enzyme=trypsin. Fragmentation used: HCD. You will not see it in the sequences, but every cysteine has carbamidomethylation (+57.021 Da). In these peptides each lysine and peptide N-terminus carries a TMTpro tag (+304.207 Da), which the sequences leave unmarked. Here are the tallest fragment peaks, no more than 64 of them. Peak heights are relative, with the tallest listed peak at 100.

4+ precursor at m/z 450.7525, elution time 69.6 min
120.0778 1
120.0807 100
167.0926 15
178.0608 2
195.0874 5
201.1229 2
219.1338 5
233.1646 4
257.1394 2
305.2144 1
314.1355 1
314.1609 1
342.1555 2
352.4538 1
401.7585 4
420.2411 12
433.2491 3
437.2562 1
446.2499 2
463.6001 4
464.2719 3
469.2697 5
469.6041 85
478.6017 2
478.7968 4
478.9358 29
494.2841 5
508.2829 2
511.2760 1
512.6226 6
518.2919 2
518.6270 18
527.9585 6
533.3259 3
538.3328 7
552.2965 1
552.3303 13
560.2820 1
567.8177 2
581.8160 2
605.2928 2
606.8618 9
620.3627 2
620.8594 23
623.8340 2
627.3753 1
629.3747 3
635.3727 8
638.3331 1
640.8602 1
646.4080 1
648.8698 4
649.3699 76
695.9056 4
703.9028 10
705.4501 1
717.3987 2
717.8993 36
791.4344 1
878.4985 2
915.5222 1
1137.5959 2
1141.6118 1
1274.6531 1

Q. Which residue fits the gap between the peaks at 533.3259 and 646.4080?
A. For a gap of 113.0821, the match is leucine or isoleucine (L/I), with residue mass 113.0841.

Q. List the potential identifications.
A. DILRPGFHGHFLS (99%)

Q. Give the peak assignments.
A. y2 +LS = 219.1338; y5 +GHF = 560.2820; b1 +D = 420.2411; b2 +I = 533.3259; b3 +L = 646.4080; b4^2+ +R = 401.7585; b6^2+ +PG = 478.7968; b7^2+ +F = 552.3303; b8^2+ +H = 620.8594; b9^2+ +G = 649.3699; b9^3+ = 433.2491; b10^2+ +H = 717.8993; b10^3+ = 478.9358; b11^2+ +F = 791.4344; b11^3+ = 527.9585; y2-H2O = 201.1229; b9-NH3^2+ = 640.8602; parent-H2O^4+ = 446.2499; internal-HG-CO = 167.0926; internal-HG = 195.0874; internal-GFH = 342.1555; imm(F) = 120.0807; whole tag = 305.2144

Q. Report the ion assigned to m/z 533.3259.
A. Identity of m/z 533.3259: b2 - the first 2 residues (DI), charge 1+.